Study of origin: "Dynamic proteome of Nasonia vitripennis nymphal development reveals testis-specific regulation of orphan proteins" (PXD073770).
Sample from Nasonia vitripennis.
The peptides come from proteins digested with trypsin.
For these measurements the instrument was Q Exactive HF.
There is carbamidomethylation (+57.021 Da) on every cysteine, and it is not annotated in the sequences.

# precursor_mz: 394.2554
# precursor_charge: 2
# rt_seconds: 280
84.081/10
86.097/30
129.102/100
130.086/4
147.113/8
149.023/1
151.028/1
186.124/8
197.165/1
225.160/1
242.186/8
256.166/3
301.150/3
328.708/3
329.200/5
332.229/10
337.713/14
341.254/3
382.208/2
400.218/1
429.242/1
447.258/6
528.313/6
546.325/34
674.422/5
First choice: IKVDGKK
Chance of being right: 99%
Modifications: none; Mass error: -0.1 ppm; Explained intensity: 97%; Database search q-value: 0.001; Organism: Nasonia vitripennis; Measured neutral mass: 786.496 Da; Residues whose order the peaks leave open: G5-K6
Explained peaks:
y1-H2O 129.102
y5 546.325
imm(L/I) 86.097
y6++ 337.713
y3 332.229
imm(K-NH3) 84.081
int GK 186.124
y1 147.113
b2 242.186
y4 447.258
y5-H2O 528.313
y6-NH3++ 329.200
y6 674.422
y1-NH3 130.086
y6-H2O++ 328.708
b3 341.254
int DGK 301.150
int KVDG 400.218
y4-H2O 429.242
b2-NH3 225.160